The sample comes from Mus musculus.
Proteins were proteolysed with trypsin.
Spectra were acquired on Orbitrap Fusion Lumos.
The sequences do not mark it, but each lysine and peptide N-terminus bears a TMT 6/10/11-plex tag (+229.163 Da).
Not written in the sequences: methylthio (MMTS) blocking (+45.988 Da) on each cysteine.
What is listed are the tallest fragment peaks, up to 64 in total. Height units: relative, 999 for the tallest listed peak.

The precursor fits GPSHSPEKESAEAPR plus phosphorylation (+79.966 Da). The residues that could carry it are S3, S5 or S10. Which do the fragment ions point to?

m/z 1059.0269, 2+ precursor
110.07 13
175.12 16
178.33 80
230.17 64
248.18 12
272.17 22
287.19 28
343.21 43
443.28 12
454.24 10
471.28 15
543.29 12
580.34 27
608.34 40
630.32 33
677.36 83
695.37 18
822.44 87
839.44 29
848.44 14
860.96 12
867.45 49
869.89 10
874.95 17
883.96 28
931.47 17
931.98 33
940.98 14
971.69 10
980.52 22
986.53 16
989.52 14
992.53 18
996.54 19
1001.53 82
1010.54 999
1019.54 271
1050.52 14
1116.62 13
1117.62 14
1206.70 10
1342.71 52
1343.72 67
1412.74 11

So it is S5: GPSHS[Phospho]PEKESAEAPR. What is seen for b3+ at 471.28 and b4+ at 608.34 fits S5 and does not fit S3. Looking at y6+ at 630.32, y8+ at 1116.62 and y10+ at 1342.71, the match is with S5, not with S10.

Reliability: near certain
Peak annotations: imm. H = 110.07 | y1+ = 175.12 | cleaved tag = 230.17 | y2+ = 272.17 | b1+ = 287.19 | y3+ = 343.21 | a3+ = 443.28 | y4-H2O+ = 454.24 | b3+ = 471.28 | y5+ = 543.29 | a4+ = 580.34 | b4+ = 608.34 | y6+ = 630.32 | b5-H3PO4+ = 677.36 | y8+ = 1116.62 | y8+ iso1 = 1117.62 | y10+ = 1342.71 | y10+ iso1 = 1343.72